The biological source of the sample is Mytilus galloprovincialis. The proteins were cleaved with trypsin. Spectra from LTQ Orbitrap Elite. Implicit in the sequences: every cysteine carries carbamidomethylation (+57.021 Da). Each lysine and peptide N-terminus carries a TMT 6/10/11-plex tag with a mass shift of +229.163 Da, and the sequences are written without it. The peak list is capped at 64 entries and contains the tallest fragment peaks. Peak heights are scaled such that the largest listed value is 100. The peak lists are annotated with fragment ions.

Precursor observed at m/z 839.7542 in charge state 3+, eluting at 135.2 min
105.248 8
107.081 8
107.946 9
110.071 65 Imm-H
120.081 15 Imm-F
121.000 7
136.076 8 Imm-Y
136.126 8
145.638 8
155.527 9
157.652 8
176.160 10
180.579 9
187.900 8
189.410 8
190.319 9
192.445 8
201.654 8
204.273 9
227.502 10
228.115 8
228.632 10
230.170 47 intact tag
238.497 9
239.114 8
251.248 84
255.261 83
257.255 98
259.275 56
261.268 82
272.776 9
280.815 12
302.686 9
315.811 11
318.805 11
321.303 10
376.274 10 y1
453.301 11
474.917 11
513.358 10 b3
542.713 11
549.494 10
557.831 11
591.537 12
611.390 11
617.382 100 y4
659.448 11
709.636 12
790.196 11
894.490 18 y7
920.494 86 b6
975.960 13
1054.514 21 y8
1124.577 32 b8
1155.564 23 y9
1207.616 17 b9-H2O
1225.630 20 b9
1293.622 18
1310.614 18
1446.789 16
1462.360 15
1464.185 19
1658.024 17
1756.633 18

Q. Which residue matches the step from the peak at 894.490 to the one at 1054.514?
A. With a residue mass of 160.031, cysteine (C) with carbamidomethylation matches the gap of 160.024.

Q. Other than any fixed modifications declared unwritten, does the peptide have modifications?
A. Modifications to report: none.

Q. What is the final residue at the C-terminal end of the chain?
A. Lysine, K.

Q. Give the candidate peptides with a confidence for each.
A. LGIYEDFGTHTCGGYPGSK
Assignment confidence: 0.99

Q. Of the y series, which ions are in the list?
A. y1, y4, y7, y8 and y9.

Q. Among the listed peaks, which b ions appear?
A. b3, b6, b8 and b9.